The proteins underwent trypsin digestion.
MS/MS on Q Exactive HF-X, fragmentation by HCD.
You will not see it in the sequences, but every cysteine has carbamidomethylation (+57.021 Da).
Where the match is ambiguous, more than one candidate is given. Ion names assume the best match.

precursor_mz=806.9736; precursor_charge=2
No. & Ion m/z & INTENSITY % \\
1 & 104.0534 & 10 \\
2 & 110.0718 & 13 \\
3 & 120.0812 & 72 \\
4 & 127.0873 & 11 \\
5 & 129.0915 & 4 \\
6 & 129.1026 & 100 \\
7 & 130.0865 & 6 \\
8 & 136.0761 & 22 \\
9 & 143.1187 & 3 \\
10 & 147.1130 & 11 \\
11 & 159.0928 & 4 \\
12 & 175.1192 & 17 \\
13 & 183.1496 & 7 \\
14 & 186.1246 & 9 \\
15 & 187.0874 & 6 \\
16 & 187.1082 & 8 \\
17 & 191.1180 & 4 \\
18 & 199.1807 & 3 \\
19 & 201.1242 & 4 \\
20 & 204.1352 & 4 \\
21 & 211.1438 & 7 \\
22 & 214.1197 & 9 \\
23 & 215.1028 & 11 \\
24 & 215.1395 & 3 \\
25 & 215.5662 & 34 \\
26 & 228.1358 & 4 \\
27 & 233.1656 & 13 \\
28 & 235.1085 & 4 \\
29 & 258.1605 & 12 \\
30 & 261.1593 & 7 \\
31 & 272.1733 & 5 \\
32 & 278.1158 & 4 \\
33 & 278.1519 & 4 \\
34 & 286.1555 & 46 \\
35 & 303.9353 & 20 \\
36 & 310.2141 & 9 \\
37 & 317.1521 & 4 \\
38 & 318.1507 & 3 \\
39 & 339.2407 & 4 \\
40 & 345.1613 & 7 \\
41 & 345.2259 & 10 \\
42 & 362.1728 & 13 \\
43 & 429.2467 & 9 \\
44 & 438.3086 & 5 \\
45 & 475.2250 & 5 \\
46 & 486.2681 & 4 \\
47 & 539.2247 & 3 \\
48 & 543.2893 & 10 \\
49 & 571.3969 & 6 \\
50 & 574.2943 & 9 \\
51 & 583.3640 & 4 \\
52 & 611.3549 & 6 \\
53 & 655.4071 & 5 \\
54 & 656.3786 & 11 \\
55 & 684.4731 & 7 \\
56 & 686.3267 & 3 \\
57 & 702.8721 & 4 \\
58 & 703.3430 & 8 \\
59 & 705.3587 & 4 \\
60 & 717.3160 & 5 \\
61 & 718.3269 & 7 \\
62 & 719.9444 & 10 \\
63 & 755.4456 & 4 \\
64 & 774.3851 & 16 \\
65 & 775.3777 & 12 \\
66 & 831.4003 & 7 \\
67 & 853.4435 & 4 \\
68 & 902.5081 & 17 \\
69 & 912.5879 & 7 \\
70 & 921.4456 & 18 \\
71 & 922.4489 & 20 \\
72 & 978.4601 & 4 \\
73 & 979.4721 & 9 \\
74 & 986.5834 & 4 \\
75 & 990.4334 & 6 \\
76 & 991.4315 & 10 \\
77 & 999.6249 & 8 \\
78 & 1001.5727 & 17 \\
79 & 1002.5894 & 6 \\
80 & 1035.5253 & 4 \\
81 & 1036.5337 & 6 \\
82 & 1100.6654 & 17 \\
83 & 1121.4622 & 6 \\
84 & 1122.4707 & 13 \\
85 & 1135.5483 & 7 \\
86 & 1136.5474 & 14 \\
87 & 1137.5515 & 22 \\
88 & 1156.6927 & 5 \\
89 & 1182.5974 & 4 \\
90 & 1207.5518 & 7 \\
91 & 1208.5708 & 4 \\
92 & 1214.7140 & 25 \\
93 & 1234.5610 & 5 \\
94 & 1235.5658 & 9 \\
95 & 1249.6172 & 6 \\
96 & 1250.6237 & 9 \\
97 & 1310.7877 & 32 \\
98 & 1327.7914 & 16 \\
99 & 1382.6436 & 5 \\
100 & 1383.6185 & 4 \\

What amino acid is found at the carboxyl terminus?
Arginine (R).

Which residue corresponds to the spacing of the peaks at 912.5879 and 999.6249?
The peaks are 87.0370 apart, matching serine (S) with residue mass 87.0320.

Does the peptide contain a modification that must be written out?
Modifications to report: none.

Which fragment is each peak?
m/z 175.1192: y1
m/z 345.2259: y3
m/z 571.3969: y5
m/z 684.4731: y6
m/z 912.5879: y8
m/z 999.6249: y9
m/z 1100.6654: y10
m/z 1214.7140: y11
m/z 1327.7914: y12
m/z 286.1555: b2
m/z 1310.7877: y12-NH3
m/z 655.4071: y12-H2O++
m/z 258.1605: a2
m/z 159.0928: Imm-W

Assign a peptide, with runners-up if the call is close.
{"VWINTSDIILIGLR": 0.99}

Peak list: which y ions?
y1, y3, y5, y6, y8, y9, y10, y11 and y12.

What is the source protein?
Eukaryotic translation initiation factor 1A (Eif1a, Q60872), residues 69 to 82; number of other genes with the same peptide: 11.